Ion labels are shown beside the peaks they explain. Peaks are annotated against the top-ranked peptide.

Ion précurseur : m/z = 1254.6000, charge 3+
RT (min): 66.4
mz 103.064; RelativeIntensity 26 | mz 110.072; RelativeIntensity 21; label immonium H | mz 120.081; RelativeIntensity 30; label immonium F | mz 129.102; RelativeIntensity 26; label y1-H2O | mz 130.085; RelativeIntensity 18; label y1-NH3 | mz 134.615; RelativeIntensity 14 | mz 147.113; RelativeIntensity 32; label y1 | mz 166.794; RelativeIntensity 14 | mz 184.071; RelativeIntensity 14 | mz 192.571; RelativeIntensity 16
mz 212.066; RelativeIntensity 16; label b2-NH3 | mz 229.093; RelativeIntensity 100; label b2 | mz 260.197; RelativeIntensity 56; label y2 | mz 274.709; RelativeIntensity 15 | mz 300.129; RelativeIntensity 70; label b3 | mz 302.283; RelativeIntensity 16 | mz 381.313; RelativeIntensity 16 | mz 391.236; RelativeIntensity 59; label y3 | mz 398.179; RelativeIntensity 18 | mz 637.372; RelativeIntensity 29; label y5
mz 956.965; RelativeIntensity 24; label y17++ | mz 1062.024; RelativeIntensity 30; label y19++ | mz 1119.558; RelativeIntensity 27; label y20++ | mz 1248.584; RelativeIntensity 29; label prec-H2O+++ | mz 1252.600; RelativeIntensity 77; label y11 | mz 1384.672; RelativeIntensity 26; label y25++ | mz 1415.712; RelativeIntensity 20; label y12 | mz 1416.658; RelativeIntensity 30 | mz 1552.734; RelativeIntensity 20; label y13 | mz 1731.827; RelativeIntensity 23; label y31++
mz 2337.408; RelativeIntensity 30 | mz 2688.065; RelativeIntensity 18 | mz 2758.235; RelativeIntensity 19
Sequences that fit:
1. NNASTDYDLSDKSIN(+0.98)PLGGFVHYGEVTNDFVMLK: 75%
2. NNASTDYDLSDKSINPLGGFVHYGEVTNDFVMLK as its M+1 isotope: 5%
Deamidation and a 13C precursor both add about 1 Da.
Protein match: Large ribosomal subunit protein uL3 (RPL3, P39023)
Location: 301-334
Measured neutral mass: 3760.778 Da

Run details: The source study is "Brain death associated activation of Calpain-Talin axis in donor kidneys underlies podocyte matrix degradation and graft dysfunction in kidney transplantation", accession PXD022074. Sample organism: Homo sapiens. Sample conditions: run type: fraction series; material: kidney cortex biopsy, pooled; fraction: gel slice 14. The peptides come from proteins digested with trypsin. The mass spectrometer was Q Exactive HF.